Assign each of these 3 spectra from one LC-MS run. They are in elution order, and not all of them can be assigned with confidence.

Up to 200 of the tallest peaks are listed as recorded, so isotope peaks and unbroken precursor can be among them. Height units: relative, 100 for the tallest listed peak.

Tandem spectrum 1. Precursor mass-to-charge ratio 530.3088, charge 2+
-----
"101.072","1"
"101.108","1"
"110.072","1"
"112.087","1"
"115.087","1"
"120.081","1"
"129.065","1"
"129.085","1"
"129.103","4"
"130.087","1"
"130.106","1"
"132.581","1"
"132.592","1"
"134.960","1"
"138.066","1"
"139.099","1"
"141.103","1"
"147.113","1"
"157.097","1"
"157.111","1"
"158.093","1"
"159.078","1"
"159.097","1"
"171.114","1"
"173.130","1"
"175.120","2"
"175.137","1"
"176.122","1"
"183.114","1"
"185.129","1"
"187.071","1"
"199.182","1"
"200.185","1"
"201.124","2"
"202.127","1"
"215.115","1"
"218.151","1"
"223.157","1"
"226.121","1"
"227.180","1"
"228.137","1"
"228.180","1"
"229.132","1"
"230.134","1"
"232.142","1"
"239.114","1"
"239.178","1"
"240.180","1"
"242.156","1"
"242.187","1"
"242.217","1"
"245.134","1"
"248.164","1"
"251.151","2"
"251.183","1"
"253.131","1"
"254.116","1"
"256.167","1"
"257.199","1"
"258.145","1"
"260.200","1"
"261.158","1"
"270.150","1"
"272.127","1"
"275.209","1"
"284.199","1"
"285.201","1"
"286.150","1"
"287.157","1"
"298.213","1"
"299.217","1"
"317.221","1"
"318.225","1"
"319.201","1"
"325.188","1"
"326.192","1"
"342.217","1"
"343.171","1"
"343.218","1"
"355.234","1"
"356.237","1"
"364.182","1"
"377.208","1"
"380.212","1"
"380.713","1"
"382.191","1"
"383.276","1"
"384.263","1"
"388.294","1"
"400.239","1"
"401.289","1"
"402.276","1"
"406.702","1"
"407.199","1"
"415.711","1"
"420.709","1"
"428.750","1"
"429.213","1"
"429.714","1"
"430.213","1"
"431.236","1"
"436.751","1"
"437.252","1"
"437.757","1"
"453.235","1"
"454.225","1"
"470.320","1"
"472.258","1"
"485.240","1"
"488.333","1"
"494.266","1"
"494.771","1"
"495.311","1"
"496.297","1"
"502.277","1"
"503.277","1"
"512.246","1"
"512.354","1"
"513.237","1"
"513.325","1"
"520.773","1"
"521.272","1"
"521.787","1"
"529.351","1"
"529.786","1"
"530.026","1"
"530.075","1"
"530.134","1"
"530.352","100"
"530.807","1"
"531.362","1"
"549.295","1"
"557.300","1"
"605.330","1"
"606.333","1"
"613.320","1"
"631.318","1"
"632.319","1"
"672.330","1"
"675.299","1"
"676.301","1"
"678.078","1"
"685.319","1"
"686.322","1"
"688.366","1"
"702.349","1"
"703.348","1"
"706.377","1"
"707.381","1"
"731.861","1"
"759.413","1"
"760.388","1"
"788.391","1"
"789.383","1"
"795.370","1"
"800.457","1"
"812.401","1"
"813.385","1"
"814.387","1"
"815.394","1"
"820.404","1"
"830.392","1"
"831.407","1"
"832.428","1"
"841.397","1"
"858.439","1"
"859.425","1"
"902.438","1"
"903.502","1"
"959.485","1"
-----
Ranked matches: no reliable match

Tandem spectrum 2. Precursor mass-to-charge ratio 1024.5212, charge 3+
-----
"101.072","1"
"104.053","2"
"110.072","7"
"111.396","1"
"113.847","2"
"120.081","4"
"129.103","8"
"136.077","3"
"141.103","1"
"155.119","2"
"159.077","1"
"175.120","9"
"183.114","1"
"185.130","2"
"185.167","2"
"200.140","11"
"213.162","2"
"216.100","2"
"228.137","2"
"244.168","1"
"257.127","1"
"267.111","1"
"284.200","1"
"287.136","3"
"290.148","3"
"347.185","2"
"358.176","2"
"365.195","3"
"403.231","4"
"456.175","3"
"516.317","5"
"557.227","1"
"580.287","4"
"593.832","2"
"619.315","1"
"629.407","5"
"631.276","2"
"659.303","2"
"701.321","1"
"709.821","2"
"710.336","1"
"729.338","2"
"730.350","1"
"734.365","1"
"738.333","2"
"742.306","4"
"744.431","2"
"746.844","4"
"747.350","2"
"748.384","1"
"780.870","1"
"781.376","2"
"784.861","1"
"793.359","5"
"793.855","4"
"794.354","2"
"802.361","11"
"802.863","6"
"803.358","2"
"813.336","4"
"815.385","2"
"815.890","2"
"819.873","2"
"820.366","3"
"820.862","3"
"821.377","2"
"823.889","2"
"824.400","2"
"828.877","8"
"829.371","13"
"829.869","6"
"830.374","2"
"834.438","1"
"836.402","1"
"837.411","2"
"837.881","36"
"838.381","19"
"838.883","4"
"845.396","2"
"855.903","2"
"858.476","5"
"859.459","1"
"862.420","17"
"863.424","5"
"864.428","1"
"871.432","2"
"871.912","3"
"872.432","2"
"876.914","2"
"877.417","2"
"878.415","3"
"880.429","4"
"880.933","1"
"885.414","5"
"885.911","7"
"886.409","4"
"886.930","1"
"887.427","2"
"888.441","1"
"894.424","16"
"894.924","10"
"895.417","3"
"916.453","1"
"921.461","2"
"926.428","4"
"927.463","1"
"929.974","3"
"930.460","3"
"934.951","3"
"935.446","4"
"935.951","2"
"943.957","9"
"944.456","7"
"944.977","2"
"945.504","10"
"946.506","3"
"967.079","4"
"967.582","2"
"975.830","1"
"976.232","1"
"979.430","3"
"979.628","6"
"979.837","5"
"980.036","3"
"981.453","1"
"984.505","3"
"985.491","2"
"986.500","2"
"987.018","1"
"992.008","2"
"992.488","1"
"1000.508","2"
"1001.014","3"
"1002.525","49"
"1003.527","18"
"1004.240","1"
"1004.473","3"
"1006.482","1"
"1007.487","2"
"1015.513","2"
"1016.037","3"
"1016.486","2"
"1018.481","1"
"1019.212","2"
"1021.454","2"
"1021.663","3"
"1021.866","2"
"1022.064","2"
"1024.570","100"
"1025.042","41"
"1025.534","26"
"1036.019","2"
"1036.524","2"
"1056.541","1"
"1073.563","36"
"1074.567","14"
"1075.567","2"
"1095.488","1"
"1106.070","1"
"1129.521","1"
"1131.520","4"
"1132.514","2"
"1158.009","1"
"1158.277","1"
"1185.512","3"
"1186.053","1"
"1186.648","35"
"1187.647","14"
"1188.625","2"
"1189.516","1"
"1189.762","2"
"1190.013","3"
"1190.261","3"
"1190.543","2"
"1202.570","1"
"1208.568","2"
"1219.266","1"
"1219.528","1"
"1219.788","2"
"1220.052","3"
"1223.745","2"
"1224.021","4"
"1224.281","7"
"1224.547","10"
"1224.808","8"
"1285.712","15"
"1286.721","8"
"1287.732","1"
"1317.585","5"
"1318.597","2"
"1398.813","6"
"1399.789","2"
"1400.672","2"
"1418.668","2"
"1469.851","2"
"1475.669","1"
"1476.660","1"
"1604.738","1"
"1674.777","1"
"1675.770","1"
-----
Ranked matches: no reliable match

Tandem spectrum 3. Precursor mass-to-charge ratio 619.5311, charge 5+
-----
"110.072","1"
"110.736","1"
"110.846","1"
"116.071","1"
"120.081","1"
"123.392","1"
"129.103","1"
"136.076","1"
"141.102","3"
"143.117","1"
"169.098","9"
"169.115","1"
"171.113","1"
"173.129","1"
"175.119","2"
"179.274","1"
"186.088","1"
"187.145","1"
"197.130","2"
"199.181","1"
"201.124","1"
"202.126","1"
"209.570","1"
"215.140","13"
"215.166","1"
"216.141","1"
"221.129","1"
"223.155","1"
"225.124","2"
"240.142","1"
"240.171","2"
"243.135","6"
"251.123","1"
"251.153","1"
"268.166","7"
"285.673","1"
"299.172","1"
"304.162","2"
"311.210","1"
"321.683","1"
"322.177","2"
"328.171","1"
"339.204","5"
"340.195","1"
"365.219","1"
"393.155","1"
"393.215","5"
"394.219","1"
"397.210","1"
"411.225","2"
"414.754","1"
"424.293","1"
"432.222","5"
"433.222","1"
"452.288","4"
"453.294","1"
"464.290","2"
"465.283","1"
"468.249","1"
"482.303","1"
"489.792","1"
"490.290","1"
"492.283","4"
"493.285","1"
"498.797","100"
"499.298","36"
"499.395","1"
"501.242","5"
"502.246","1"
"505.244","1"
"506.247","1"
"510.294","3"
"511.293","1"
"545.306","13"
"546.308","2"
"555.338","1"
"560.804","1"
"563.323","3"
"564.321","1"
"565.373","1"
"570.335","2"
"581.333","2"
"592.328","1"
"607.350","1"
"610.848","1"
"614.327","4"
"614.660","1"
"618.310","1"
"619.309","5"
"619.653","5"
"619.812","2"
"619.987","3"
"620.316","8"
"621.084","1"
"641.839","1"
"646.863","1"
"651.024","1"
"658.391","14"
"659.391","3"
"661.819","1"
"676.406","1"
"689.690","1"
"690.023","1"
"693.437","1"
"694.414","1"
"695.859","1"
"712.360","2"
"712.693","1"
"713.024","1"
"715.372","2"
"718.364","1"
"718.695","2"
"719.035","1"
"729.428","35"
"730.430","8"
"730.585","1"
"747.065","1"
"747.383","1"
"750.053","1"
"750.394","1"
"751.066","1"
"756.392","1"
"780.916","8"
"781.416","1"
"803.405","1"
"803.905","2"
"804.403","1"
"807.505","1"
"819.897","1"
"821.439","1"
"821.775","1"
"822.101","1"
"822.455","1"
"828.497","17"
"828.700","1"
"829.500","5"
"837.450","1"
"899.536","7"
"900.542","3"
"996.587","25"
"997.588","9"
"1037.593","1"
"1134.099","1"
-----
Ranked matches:
1) KRLEAAEQGIADFREHVDSLITIPNDR (confidence 0.60)
Peak annotations: 501.242 -> y4, 614.327 -> y5, 718.695 -> b19³⁺ iso1, 175.119 -> y1, 715.372 -> y6, 718.364 -> b19³⁺, 502.246 -> y4 iso1, 110.072 -> H immonium, 719.035 -> b19³⁺ iso2, 251.123 -> y4²⁺, 120.081 -> F immonium, 641.839 -> b12²⁺
Further peaks fit a co-eluting peptide: ELPAVAILQER, 2+, precursor 619.86. Ions: 243.135 -> b2, 304.162 -> y2, 411.225 -> b4, 432.222 -> y3, 510.294 -> b5, 545.306 -> y4, 581.333 -> b6, 658.391 -> y5, 694.414 -> b7, 729.428 -> y6, 828.497 -> y7, 899.536 -> y8, 996.587 -> y9

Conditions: The study covers Nitratidesulfovibrio vulgaris str. Hildenborough and Methanococcus maripaludis S2. The sample: material: whole cells; medium: CCMA medium, anaerobic, 37 °C; time: stationary phase. Proteolysis was carried out with trypsin. Which instrument and fragmentation? Orbitrap Exploris 480 and HCD.